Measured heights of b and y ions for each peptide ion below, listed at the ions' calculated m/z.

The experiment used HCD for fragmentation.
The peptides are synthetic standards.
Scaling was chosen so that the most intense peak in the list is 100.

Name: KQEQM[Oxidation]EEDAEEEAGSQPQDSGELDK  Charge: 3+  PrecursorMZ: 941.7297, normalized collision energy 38
147.11 14 y(1)
262.14 21 y(2)
375.22 13 y(3)
494.73 18 y(9)^2
514.26 9 b(4)
517.71 9 b(8)^2
561.29 19 y(5)
648.32 29 y(6)
763.35 26 y(7)
790.34 12 b(6)
891.41 11 y(8)
919.38 12 b(7)
988.46 100 y(9)
1034.41 25 b(8)
1105.45 12 b(9)
1234.49 22 b(10)

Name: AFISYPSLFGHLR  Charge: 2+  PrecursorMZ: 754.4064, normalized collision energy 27
175.12 3 y(1)
219.11 18 b(2)
288.20 2 y(2)
332.20 8 b(3)
419.23 7 b(4)
425.26 1 y(3)
463.76 14 y(8)^2
482.28 4 y(4)
545.30 9 y(9)^2
582.29 3 b(5)
588.81 6 y(10)^2
629.35 5 y(5)
645.35 8 y(11)^2
718.89 1 y(12)^2
742.44 2 y(6)
829.47 4 y(7)
926.52 100 y(8)
1089.58 12 y(9)
1176.62 31 y(10)
1289.70 5 y(11)

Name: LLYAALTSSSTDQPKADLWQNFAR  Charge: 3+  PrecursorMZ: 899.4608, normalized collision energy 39
175.12 56 y(1)
227.18 79 b(2)
246.16 9 y(2)
390.24 20 b(3)
393.22 13 y(3)
507.27 16 y(4)
532.31 7 b(5)
635.33 17 y(5)
673.35 12 y(11)^2
821.41 34 y(6)
932.45 5 y(16)^2
934.49 71 y(7)
1026.49 10 y(18)^2
1049.52 34 y(8)
1120.55 43 y(9)
1248.65 19 y(10)
1345.70 100 y(11)
1473.76 10 y(12)
1588.79 7 y(13)
1689.83 5 y(14)

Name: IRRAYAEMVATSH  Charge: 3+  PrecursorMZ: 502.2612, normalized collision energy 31
156.08 100 y(1)
213.65 2 b(3)^2
243.11 22 y(2)
249.17 2 b(4)^2
257.63 1 y(5)^2
270.19 1 b(2)
330.70 1 b(5)^2
344.16 5 y(3)
366.22 2 b(6)^2
415.19 9 y(4)
430.74 14 b(7)^2
496.26 54 b(8)^2
514.26 6 y(5)
545.79 21 b(9)^2
581.31 30 b(10)^2
631.84 34 b(11)^2
645.30 5 y(6)
675.35 52 b(12)^2
774.35 1 y(7)

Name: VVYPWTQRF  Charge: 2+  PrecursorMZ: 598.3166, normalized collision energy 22
166.09 1 y(1)
199.14 36 b(2)
322.19 1 y(2)
362.21 20 b(3)
369.19 2 y(5)^2
417.72 41 y(6)^2
450.25 1 y(3)
459.26 1 b(4)
499.25 100 y(7)^2
515.78 2 b(8)^2
548.78 1 y(8)^2
551.29 3 y(4)
645.34 1 b(5)
737.37 5 y(5)
746.39 1 b(6)
834.43 85 y(6)
997.49 38 y(7)
1096.56 2 y(8)

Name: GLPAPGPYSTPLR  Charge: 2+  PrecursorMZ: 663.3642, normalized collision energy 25
171.11 2 b(2)
175.12 1 y(1)
268.17 11 b(3)
339.20 11 b(4)
385.26 1 y(3)
417.23 3 y(7)^2
436.26 1 b(5)
445.74 1 y(8)^2
486.30 1 y(4)
493.28 1 b(6)
494.27 82 y(9)^2
529.79 3 y(10)^2
573.34 1 y(5)
578.31 100 y(11)^2
634.85 1 y(12)^2
833.45 5 y(7)
890.47 4 y(8)
987.53 53 y(9)
1058.56 5 y(10)
1155.62 7 y(11)

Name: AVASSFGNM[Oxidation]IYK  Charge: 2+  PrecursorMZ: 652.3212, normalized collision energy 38
147.11 16 y(1)
171.11 100 b(2)
242.15 18 b(3)
310.18 28 y(2)
329.18 2 b(4)
423.26 11 y(3)
444.72 2 y(7)^2
567.27 3 y(10)^2
570.30 7 y(4)
684.34 6 y(5)
741.36 25 y(6)
888.43 10 y(7)
975.46 8 y(8)
1062.49 7 y(9)
1133.53 6 y(10)

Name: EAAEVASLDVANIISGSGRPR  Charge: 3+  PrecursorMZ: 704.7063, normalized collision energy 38
175.12 33 y(1)
201.09 45 b(2)
272.12 20 b(3)
401.17 13 b(4)
415.24 6 y(8)^2
528.80 41 y(10)^2
564.32 15 y(11)^2
613.85 62 y(12)^2
629.35 7 y(6)
671.37 22 y(13)^2
716.38 19 y(7)
727.91 13 y(14)^2
771.42 59 y(15)^2
806.94 100 y(16)^2
829.46 16 y(8)
856.48 34 y(17)^2
920.97 10 b(19)^2
921.00 10 y(18)^2
956.52 12 y(19)^2
1056.59 33 y(10)
1127.63 7 y(11)

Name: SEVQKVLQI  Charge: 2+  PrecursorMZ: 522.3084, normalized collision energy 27
132.10 23 y(1)
217.08 100 b(2)
260.16 18 y(2)
316.15 18 b(3)
336.19 1 b(6)^2
373.24 5 y(3)
392.73 3 b(7)^2
414.27 15 y(7)^2
444.21 8 b(4)
456.76 6 b(8)^2
472.31 2 y(4)
572.30 5 b(5)
600.41 22 y(5)
671.37 31 b(6)
728.47 34 y(6)
784.46 35 b(7)
827.53 44 y(7)
912.51 21 b(8)

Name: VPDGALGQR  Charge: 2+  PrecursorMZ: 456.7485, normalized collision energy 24
175.12 2 y(1)
197.13 6 b(2)
312.16 2 b(3)
360.20 4 y(3)
407.21 100 y(8)^2
440.21 2 b(5)
473.28 3 y(4)
553.30 1 b(6)
601.34 5 y(6)
716.37 16 y(7)
813.42 10 y(8)